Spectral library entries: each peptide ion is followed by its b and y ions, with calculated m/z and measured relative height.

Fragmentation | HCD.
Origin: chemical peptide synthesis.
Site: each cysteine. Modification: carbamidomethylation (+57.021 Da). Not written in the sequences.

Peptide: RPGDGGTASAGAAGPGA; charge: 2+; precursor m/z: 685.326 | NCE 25
244.129[30] [y3+]
254.161[40] [b2+]
301.151[20] [y4+]
372.188[719] [y5+]
426.210[90] [b4+]
443.225[120] [y6+]
464.218[70] [b11++]
499.736[70] [b12++]
500.246[230] [y7+]
540.253[20] [b6+]
571.283[50] [y8+]
612.292[20] [b15++]
640.803[999] [b16++]
641.300[420] [b7+]
658.315[70] [y9+]
712.337[150] [b8+]
799.369[130] [b9+]
870.406[300] [b10+]
927.428[190] [b11+]
944.443[20] [y13+]
998.465[839] [b12+]

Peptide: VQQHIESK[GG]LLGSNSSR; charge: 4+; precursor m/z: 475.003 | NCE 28
175.119[20] [y1+]
228.134[110] [b2+]
262.151[30] [y2+]
275.633[20] [y5++]
303.672[10] [b5++]
349.183[120] [y3+]
360.685[40] [y7++]
368.193[10] [b6++]
393.216[30] [b9+++]
430.910[20] [b10+++]
463.226[150] [y4+]
493.252[60] [b4+]
532.778[30] [b8++]
538.296[30] [y9++]
545.953[10] [b14+++]
550.258[210] [y5+]
557.292[20] [y14+++]
581.812[40] [y10++]
599.978[50] [y15+++]
606.336[50] [b5+]
607.279[999] [y6+]
645.862[20] [b10++]
646.334[30] [y11++]
702.876[20] [y12++]
720.363[360] [y7+]
735.378[20] [b6+]
771.405[40] [y13++]
822.410[20] [b7+]
833.448[100] [y8+]

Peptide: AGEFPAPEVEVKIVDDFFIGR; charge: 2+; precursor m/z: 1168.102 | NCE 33
129.066[260] [b2+]
175.119[90] [y1+]
232.140[160] [y2+]
258.108[889] [b3+]
345.224[90] [y3+]
405.177[250] [b4+]
492.293[90] [y4+]
502.230[160] [b5+]
573.267[170] [b6+]
639.361[809] [y5+]
654.869[30] [y11++]
670.320[30] [b7+]
754.388[659] [y6+]
768.925[100] [y13++]
799.362[50] [b8+]
869.415[250] [y7+]
881.972[999] [y15++]
898.430[70] [b9+]
917.491[140] [y16++]
966.017[440] [y17++]
968.484[549] [y8+]
1039.552[160] [y18++]
1081.568[679] [y9+]
1209.663[629] [y10+]
1308.731[400] [y11+]
1367.721[30] [b13+]
1437.774[420] [y12+]
1536.842[250] [y13+]
1665.885[70] [y14+]
1762.937[709] [y15+]
1833.974[190] [y16+]
1931.027[270] [y17+]

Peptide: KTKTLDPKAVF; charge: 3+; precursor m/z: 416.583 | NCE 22
166.086[999] [y1+]
230.150[70] [b2+]
265.155[70] [y2+]
281.173[160] [y5++]
286.692[50] [b5++]
336.192[150] [y3+]
338.687[20] [y6++]
344.205[639] [b6++]
358.245[30] [b3+]
456.779[90] [b8++]
459.293[10] [b4+]
464.287[40] [y4+]
492.298[280] [b9++]
509.800[40] [y9++]
541.832[889] [b10++]
560.324[380] [y10++]
561.340[839] [y5+]
572.377[20] [b5+]
676.366[90] [y6+]
687.404[150] [b6+]
784.456[20] [b7+]
789.451[10] [y7+]
890.498[30] [y8+]
912.551[20] [b8+]

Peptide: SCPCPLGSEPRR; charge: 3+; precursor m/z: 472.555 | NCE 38
175.119[310] [y1+]
214.640[100] [y3++]
248.070[210] [b2+]
351.188[70] [y6++]
407.730[90] [y7++]
428.273[210] [y3+]
456.257[999] [y8++]
536.272[430] [y9++]
557.315[10] [y4+]
584.798[569] [y10++]
701.369[150] [y6+]
814.453[70] [y7+]
911.506[300] [y8+]
1071.536[20] [y9+]

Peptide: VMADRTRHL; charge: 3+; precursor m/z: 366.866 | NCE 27
231.116[10] [b2+]
269.161[20] [y2+]
341.709[60] [y5++]
399.222[10] [y6++]
434.741[500] [y7++]
500.261[999] [y8++]

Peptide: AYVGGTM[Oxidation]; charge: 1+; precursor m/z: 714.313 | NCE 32
166.053[999] [y1+]
235.108[560] [b2+]
267.101[548] [y2+]
324.122[244] [y3+]
381.144[463] [y4+]
480.212[366] [y5+]

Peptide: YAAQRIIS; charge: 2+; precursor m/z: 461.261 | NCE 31
106.050[30] [y1+]
219.134[30] [y2+]
235.108[280] [b2+]
295.656[120] [b5++]
306.145[20] [b3+]
352.198[30] [b6++]
488.319[70] [y4+]
590.305[180] [b5+]
616.378[160] [y5+]
687.415[999] [y6+]
703.389[150] [b6+]
758.452[549] [y7+]
816.473[20] [b7+]

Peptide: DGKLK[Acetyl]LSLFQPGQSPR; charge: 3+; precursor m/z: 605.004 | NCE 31
175.119[10] [y1+]
272.172[30] [y2+]
321.172[200] [y6++]
359.204[30] [y3+]
392.732[30] [b7++]
414.235[30] [b4+]
449.274[10] [b8++]
487.262[30] [y4+]
522.808[10] [b9++]
544.284[110] [y5+]
584.340[80] [b5+]
641.337[999] [y6+]
697.424[100] [b6+]
769.395[120] [y7+]
784.456[130] [b7+]
897.540[170] [b8+]
916.464[60] [y8+]
1044.609[50] [b9+]
1172.667[20] [b10+]

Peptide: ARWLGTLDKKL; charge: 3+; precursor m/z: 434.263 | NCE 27
132.102[315] [y1+]
194.650[119] [y3++]
228.146[109] [b2+]
252.163[65] [y4++]
260.197[348] [y2+]
292.669[65] [b5++]
308.705[326] [y5++]
343.193[119] [b6++]
359.229[206] [y6++]
387.740[163] [y7++]
388.292[348] [y3+]
414.225[282] [b3+]
503.319[836] [y4+]
527.309[380] [b4+]
584.330[999] [b5+]
585.343[879] [b10++]
616.403[576] [y5+]
685.378[771] [b6+]
717.451[206] [y6+]
774.472[271] [y7+]
798.462[98] [b7+]
913.489[271] [b8+]
1041.584[109] [b9+]

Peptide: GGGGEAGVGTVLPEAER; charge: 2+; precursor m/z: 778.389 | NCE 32
115.050[20] [b2+]
172.072[20] [b3+]
175.119[130] [y1+]
229.093[60] [b4+]
304.162[30] [y2+]
358.136[80] [b5+]
375.199[90] [y3+]
429.173[70] [b6+]
486.194[70] [b7+]
504.241[20] [y4+]
585.263[80] [b8+]
601.294[539] [y5+]
714.378[260] [y6+]
743.332[10] [b10+]
813.446[140] [y7+]
842.400[10] [b11+]
914.494[160] [y8+]
955.484[10] [b12+]
971.516[999] [y9+]
1070.584[180] [y10+]
1127.605[440] [y11+]
1198.643[240] [y12+]
1327.685[20] [y13+]